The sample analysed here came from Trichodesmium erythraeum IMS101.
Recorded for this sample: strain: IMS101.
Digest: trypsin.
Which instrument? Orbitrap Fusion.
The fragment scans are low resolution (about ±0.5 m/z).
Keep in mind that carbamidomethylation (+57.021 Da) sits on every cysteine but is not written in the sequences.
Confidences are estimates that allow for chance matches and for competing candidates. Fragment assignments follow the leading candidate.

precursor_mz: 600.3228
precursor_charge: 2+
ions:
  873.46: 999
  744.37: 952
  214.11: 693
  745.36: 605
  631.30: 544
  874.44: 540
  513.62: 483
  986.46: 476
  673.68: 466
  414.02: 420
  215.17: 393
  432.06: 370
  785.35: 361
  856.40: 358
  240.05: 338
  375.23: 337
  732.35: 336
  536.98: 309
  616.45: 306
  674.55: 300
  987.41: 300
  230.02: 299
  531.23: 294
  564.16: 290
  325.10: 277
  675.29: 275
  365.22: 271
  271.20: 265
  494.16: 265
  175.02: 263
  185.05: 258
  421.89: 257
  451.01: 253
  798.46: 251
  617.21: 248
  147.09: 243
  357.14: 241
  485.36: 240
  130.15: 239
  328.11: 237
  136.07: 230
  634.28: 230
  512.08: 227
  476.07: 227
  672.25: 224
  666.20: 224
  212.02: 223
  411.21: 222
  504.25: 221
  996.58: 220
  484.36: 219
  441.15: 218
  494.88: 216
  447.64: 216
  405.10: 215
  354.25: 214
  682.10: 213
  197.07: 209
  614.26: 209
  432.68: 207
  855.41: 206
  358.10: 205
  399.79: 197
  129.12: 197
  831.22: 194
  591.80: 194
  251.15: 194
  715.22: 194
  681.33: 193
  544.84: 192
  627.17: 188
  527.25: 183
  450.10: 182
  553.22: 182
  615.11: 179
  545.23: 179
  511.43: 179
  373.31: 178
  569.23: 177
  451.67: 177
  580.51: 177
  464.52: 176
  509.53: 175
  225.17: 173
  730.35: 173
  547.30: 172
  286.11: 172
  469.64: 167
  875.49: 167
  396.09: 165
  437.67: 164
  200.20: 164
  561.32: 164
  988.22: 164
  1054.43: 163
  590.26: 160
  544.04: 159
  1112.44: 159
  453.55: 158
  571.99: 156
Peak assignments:
175.02: y_1
375.23: y_3
631.30: y_5
744.37: y_6
873.46: y_7
986.46: y_8
214.11: b_2
569.23: b_5
286.11: y_2-H2O
357.14: y_3-H2O
614.26: y_5-NH3
855.41: y_7-H2O
197.07: b_2-NH3
874.44: y_7 isotope
987.41: y_8 isotope
Match: VNIEIQQAER (very high, 99%)
Mods: none; Chemical formula: C50H86N16O18; Error: +0.4 ppm; Bond coverage: 6 of 9; Protein: Chaperone protein ClpB (clpB, Q118T1); Residues: 484-493; Species: Trichodesmium erythraeum